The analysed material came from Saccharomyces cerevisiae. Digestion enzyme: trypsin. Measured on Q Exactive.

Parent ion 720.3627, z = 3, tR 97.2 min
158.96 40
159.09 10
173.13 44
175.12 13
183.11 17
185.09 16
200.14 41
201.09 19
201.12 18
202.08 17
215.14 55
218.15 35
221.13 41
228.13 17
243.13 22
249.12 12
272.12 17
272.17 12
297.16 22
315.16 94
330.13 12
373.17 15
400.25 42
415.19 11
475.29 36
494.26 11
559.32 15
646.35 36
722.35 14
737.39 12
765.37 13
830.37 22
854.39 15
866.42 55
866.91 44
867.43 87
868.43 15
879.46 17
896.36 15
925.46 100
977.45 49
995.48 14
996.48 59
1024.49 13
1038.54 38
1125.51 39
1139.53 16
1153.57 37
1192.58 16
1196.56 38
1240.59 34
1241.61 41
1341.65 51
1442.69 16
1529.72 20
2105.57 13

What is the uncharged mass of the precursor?
It is 2158.066 Da, since (m/z − 1.00728) × 3 gives that value.

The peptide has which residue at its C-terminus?
K, that is, lysine.

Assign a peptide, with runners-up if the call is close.
LSNITTSTTSDISTFDKEAK 0.99

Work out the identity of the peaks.
| m/z | ion |
|---|---|
| 218.15 | y2 |
| 475.29 | y4 |
| 737.39 | y6 |
| 925.46 | y8 |
| 1038.54 | y9 |
| 1153.57 | y10 |
| 1240.59 | y11 |
| 1341.65 | y12 |
| 1442.69 | y13 |
| 1529.72 | y14 |
| 765.37 | y14++ |
| 866.42 | y16++ |
| 201.12 | b2 |
| 315.16 | b3 |
| 200.14 | y2-H2O |
| 183.11 | b2-H2O |
| 297.16 | b3-H2O |
| 173.13 | a2 |
| 373.17 | DKE internal |

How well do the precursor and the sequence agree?
Expected m/z 720.3620; deviation +1.0 ppm.

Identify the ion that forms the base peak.
Ion: y8. m/z: 925.46. Corresponds to the last 8 residues (STFDKEAK), charge 1+.